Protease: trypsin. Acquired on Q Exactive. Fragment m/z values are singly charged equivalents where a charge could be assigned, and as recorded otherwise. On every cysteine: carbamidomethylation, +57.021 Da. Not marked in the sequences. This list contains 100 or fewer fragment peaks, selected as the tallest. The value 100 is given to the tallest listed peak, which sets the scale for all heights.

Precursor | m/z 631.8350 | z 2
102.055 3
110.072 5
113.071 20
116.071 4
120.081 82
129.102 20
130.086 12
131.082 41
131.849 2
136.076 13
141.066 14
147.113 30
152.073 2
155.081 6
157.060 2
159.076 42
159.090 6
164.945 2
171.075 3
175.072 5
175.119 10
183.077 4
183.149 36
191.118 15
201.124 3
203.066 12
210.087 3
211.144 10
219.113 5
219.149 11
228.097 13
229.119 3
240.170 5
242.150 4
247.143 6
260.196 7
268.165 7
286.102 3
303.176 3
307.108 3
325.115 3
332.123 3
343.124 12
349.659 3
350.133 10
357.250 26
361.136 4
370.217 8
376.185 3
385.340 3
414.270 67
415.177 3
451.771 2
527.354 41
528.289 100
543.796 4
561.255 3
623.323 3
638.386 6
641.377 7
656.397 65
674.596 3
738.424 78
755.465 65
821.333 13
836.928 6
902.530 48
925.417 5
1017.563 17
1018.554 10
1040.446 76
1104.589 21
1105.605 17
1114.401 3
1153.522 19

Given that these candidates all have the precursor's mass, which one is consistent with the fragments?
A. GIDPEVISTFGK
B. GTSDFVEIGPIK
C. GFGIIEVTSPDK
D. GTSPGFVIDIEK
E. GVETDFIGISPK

Answer: B

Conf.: 0.99
Explained peaks: 147.113 y1, 260.196 y2, 357.250 y3, 414.270 y4, 527.354 y5, 656.397 y6, 755.465 y7, 902.530 y8, 451.771 y8 2+, 1017.563 y9, 1104.589 y10, 159.076 b2, 361.136 b4, 129.102 y1-H2O, 130.086 y1-NH3, 638.386 y6-H2O, 543.796 y10-H2O 2+, 141.066 b2-H2O, 228.097 b3-H2O, 343.124 b4-H2O, 131.082 a2, 623.323 precursor-NH3 2+, 155.081 int. GP, 175.072 int. SD-CO, 183.149 int. PI-CO, 201.124 int. VE-CO, 203.066 int. SD, 211.144 int. PI, 219.149 int. FV-CO, 229.119 int. VE, 247.143 int. FV, 268.165 int. IGP, 332.123 int. SDF-H2O, 350.133 int. SDF, 376.185 int. FVE, 102.055 immonium E, 120.081 immonium F